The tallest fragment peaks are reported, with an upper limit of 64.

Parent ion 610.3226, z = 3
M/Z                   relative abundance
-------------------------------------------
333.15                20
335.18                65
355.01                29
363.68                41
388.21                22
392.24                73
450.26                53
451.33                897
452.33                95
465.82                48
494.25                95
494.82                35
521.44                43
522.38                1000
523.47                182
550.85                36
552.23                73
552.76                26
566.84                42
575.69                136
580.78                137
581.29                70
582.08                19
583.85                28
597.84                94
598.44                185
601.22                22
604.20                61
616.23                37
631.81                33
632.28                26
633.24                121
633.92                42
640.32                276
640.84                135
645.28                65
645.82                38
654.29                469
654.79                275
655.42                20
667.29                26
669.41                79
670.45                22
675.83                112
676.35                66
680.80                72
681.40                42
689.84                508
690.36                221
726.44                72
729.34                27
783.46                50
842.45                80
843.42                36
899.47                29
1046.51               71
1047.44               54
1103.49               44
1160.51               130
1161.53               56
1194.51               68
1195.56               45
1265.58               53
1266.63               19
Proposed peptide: IDHYAEIGFGGFAK[TMTpro] 99%
Modifications: a TMTpro tag on K14 | Share of listed intensity explained: 62% | Protein's organism: Streptomyces formicae | Neutral mass: 1827.946 Da | Order not shown by the fragments: I1-E6
Labelled peaks: 392.24: y5(2+); 450.26: b8(2+); 451.33: y1; 452.33: y1 13C; 465.82: y6(2+); 494.25: y7(2+); 522.38: y2; 523.47: y2 13C; 550.85: y8(2+); 552.23: b10(2+); 580.78: b11(2+); 654.29: b12(2+); 669.41: y3; 670.45: y3 13C; 689.84: b13(2+); 726.44: y4; 729.34: b6; 783.46: y5; 842.45: b7; 843.42: b7 13C; 899.47: b8; 1046.51: b9; 1047.44: b9 13C; 1103.49: b10; 1160.51: b11; 1161.53: b11 13C

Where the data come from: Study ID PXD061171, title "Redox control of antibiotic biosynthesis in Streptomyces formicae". Derived from Streptomyces formicae. Experimental condition: material: whole-cell biomass; medium: SFM agar; time: 5 days growth. Proteolytic enzyme: trypsin. The instrument was Orbitrap Eclipse, and the fragmentation method was CID. Fragment m/z values are accurate only to about 0.5.